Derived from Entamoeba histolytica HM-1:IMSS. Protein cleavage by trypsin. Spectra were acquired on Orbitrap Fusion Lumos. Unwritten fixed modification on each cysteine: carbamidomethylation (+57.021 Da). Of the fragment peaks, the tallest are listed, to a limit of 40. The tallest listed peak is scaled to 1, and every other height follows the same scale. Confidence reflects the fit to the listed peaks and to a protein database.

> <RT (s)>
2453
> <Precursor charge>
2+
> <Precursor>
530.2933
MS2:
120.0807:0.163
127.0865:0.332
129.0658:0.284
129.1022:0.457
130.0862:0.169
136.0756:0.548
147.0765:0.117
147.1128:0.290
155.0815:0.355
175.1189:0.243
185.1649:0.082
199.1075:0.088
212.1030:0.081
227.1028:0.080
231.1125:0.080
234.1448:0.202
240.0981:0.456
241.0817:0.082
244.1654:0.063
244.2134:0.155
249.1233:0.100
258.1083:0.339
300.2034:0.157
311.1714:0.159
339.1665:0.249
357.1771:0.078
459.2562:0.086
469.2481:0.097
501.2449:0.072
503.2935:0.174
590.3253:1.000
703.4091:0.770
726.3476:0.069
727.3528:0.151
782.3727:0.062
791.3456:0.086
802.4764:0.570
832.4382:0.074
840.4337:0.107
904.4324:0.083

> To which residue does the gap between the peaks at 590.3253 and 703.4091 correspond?
Gap 113.0838: leucine or isoleucine (L/I), residue mass 113.0841.

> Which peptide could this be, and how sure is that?
EQVISSLQR
Confidence: very strong, 99%

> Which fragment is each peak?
{"y_1": 175.12, "b_2-H2O": 240.10, "b_2-NH3": 241.08, "b_2": 258.11, "b_3-H2O": 339.17, "b_3": 357.18, "y_4": 503.29, "y_5": 590.33, "y_6": 703.41, "y_7": 802.48}